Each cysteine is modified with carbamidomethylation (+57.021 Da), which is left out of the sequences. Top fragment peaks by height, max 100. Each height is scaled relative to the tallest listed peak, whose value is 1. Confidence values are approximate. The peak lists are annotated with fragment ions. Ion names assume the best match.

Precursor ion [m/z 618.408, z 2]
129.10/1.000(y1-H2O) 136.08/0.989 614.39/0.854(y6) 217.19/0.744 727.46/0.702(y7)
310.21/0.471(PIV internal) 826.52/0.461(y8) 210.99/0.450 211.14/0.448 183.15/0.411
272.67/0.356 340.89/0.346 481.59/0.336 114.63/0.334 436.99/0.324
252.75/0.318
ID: KAPIVIPISGLK, probability 80%

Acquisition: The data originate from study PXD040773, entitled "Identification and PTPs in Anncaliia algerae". Species of origin: Anncaliia algerae. Experimental condition: material: purified polar tubes from germinated spores; extract: sequential extract: 2.5% SDS, then 2.5% SDS with 100 mM DTT. enzyme=trypsin. Spectra from Q Exactive HF, fragmentation method HCD.